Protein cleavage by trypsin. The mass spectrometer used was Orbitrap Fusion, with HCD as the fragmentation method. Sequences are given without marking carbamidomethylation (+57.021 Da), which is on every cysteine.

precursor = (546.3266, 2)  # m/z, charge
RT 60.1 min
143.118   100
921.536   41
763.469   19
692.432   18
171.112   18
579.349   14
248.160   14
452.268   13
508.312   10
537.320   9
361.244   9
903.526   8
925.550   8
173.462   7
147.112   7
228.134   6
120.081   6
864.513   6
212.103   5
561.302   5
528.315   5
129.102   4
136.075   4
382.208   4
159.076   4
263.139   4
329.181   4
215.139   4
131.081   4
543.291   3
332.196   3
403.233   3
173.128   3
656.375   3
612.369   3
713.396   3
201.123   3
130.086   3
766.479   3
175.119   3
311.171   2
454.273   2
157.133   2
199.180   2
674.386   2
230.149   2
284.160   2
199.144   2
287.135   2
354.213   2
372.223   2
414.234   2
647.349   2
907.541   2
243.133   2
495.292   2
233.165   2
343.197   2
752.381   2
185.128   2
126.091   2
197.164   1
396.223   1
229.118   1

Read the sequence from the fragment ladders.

The neutral mass calculated from the precursor m/z 546.3266 and charge 2+ is 1090.639 Da.

Beginning at water plus a proton (19.018), read the y ions from the C-terminus:
y1 147.112: +128.094 = K
y2 248.160: +101.048 = T
y3 361.244: +113.084 = L/I
y4 508.312: +147.068 = F
y5 579.349: +71.037 = A
y6 692.432: +113.083 = L/I
y7 763.469: +71.037 = A
y8 864.513: +101.044 = T
y9 921.536: +57.023 = G
The gap from the last y ion to the whole peptide (MH+) is 170.11, which corresponds to perhaps A + V, or G + L/I (order unknown)

Take a proton (1.007) as the start and read the b series from the N-terminus:
b2 171.112: +170.105 = perhaps A + V, or G + L/I (order unknown)
b3 228.134: +57.022 = G
b4 329.181: +101.047 = T

Result: (170.105 Da)GTALAFLTK, incomplete where a mass is shown. L = Leu or Ile.

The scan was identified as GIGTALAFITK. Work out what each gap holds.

170.105 = GI (calculated 170.106)
Whole peptide: calculated 1090.639 Da, measured 1090.639.

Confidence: very high, 99%
What each peak is: 120.08 = immonium F, 129.10 = y1-H2O, 130.09 = y1-NH3, 131.08 = int(GT-CO), 143.12 = a2, 147.11 = y1, 157.13 = int(AL-CO), 159.08 = int(GT), 171.11 = b2, 185.13 = int(AL), 215.14 = int(IT), 228.13 = b3, 230.15 = y2-H2O, 248.16 = y2, 311.17 = b4-H2O, 329.18 = b4, 332.20 = int(LAF), 343.20 = int(IGTA), 361.24 = y3, 382.21 = b5-H2O, 403.23 = int(ALAF), 452.27 = y9-H2O²⁺, 495.29 = b6-H2O, 508.31 = y4, 537.32 = p-H2O²⁺, 579.35 = y5, 692.43 = y6, 713.40 = b8-H2O, 763.47 = y7, 864.51 = y8, 903.53 = y9-H2O, 921.54 = y9